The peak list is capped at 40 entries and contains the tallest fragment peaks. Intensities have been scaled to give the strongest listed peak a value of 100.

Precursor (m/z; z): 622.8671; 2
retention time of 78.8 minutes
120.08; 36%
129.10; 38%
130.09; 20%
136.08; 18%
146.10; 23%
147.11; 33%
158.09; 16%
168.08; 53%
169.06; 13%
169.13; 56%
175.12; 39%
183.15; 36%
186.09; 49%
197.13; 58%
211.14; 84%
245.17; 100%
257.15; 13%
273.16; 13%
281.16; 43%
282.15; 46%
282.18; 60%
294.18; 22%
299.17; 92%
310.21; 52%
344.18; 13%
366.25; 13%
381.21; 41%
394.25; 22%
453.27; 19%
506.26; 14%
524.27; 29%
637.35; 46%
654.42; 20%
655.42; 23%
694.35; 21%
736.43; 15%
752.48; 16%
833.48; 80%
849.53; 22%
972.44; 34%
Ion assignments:
* 120.08 = imm F
* 129.10 = y1-H2O
* 130.09 = y1-NH3
* 147.11 = y1
* 158.09 = a2
* 168.08 = b2-H2O
* 169.06 = b2-NH3
* 169.13 = internal-PV-CO
* 183.15 = internal-LP-CO
* 186.09 = b2
* 197.13 = internal-PV
* 211.14 = internal-LP
* 257.15 = internal-LE[+14.0157]
* 281.16 = b3-H2O
* 282.15 = b3-NH3
* 294.18 = y2
* 299.17 = b3
* 310.21 = internal-LPV
* 344.18 = internal-LE[+14.0157]S
* 381.21 = y3
* 394.25 = b4-H2O
* 453.27 = internal-PVLE[+14.0157]
* 506.26 = y4-H2O
* 524.27 = y4
* 637.35 = y5
* 736.43 = y6
* 833.48 = y7
Candidates:
  QGLLPVLE[+14.0157]SFK (confidence 90%)
Modifications: methylation on E8 | Error: +1.6 ppm | Bond coverage: 9 of 10 | Measured neutral mass: 1243.720 Da

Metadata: Cleaved with trypsin. Acquisition: HCD on Q Exactive.